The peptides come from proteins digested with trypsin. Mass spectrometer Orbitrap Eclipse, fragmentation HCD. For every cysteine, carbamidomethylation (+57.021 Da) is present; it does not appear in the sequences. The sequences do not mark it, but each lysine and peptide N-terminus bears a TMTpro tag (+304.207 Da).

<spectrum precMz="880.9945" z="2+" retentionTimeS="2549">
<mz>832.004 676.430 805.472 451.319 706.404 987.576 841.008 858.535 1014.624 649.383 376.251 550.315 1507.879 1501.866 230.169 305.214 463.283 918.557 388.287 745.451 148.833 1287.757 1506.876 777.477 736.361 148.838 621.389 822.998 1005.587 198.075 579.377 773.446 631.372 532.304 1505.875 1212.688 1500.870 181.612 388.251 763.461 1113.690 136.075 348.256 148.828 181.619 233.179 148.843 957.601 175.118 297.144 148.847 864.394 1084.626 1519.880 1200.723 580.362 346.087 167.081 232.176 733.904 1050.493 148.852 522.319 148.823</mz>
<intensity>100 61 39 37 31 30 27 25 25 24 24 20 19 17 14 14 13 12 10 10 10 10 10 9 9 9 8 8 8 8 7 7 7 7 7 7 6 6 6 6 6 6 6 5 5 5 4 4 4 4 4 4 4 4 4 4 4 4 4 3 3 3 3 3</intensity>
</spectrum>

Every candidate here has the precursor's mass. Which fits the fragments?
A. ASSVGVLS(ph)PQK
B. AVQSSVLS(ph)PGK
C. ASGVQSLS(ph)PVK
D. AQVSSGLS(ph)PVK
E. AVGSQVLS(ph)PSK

ASSVGVLS(ph)PQK (A). Tally of matched b and y ions: 10 for A, 2 for B, 3 for C, 2 for D and 2 for E.

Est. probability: 99%
Matched peaks: 305.214 is whole tag | 348.256 is a1 | 376.251 is b1 | 451.319 is y1 | 463.283 is b2 | 522.319 is a3 | 532.304 is b3-H2O | 550.315 is b3 | 579.377 is y2 | 621.389 is a4 | 631.372 is b4-H2O | 649.383 is b4 | 676.430 is y3 | 706.404 is b5 | 745.451 is y4-H3PO4 | 777.477 is a6 | 805.472 is b6 | 832.004 is prec-H3PO4++ | 858.535 is y5-H3PO4 | 918.557 is b7 | 957.601 is y6-H3PO4 | 987.576 is b8-H3PO4 | 1014.624 is y7-H3PO4 | 1084.626 is b9-H3PO4 | 1113.690 is y8-H3PO4 | 1200.723 is y9-H3PO4 | 1212.688 is b10-H3PO4 | 1287.757 is y10-H3PO4